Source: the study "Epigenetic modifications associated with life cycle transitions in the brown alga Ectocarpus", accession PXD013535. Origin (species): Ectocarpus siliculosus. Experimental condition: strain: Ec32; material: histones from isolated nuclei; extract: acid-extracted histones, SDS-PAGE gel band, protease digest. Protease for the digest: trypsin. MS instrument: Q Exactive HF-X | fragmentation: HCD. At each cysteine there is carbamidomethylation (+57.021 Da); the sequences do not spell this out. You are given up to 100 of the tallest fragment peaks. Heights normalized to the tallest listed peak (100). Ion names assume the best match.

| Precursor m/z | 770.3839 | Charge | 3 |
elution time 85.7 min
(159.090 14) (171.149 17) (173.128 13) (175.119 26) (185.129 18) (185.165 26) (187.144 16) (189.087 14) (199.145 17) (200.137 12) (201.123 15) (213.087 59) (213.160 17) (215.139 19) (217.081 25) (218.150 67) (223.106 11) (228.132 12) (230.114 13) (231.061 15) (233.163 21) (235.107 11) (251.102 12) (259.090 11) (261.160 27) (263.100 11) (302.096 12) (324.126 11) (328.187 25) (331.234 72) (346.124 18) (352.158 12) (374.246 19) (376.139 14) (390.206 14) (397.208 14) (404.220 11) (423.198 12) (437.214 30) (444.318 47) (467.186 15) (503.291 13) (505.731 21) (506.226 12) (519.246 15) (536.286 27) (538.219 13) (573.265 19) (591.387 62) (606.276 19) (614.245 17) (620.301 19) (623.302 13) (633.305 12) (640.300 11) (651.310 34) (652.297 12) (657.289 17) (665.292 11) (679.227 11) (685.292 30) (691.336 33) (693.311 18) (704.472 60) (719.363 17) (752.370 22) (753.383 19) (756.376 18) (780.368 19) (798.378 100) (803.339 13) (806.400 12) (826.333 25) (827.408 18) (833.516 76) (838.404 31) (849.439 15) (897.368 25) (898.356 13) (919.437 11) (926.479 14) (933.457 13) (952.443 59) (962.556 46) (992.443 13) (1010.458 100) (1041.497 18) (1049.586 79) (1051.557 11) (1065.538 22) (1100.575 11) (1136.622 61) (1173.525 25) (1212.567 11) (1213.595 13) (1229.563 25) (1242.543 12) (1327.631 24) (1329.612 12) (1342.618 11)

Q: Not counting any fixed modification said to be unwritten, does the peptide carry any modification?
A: Yes. Mods: deamidation on N3.

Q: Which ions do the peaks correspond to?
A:
ion	m/z
b2	185.129
int. SE-CO	189.087
y2-H2O	200.137
y2-NH3	201.123
int. PD	213.087
int. SE	217.081
y2	218.150
int. YS-CO	223.106
int. LF-CO	233.163
int. YS	251.102
int. LF	261.160
y3	331.234
int. SEE	346.124
int. LFI	374.246
int. ELF	390.206
int. AN(deam)HV	423.198
b4	437.214
y4	444.318
int. N(deam)HVD	467.186
b9++	505.731
int. EELF	519.246
b5	536.286
y5	591.387
b6-H2O	633.305
b6	651.310
b12-H2O++	665.292
y6	704.472
b7-H2O	780.368
b7	798.378
b14++	803.339
y7	833.516
y8	962.556
b9-H2O	992.443
b9	1010.458
y9	1049.586
y10	1136.622
b10	1173.525
b11-H2O	1242.543

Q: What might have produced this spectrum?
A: IAN(deam)HVDFPDYSSEELFIIAK [confident]